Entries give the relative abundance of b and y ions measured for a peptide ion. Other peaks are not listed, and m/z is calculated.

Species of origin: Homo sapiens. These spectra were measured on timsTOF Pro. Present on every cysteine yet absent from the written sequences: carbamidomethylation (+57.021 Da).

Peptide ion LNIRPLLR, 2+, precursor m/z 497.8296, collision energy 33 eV
228.134 49 b2
341.218 62 b3
401.287 51 y3
497.319 100 b4
498.340 81 y4
594.372 34 b5
654.441 58 y5
707.456 15 b6
767.525 42 y6
820.540 62 b7

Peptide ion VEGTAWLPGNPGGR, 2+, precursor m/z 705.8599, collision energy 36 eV
386.215 68 y4
654.332 100 y7
757.388 74 b7
767.416 52 y8
953.495 45 y9
1024.532 59 y10
1125.580 80 y11

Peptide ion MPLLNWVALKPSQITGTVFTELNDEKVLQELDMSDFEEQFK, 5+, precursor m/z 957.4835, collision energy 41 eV
422.240 56 y3
551.282 47 y4
569.312 77 b5
680.325 62 y5
796.455 61 b14++
827.393 50 y6
854.459 39 b7
875.490 8 b16++
925.496 61 b8
942.420 67 y7
975.548 94 b18++
1029.452 48 y8
1049.082 78 b19++
1172.536 100 y19++
1275.520 53 y10
1344.123 45 y22++
1417.657 68 y23++

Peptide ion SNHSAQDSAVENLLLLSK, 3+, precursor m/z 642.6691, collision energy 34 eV
347.229 39 y3
400.766 92 y7++
426.173 51 b4
449.686 76 b9++
460.313 64 y4
497.210 33 b5
573.397 61 y5
620.763 61 b12++
625.269 35 b6
677.305 68 b13++
686.481 46 y6
740.296 54 b7
800.524 34 y7
827.328 6 b8
898.365 40 b9
929.567 100 y8
997.433 34 b10
1028.635 90 y9

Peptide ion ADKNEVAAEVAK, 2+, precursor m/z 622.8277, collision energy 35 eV
317.218 74 y3
429.209 69 b4
517.298 67 y5
558.252 87 b5
588.335 85 y6
657.320 100 b6
687.404 94 y7
816.446 89 y8
928.437 54 b9
930.489 88 y9
1027.505 80 b10
1058.584 54 y10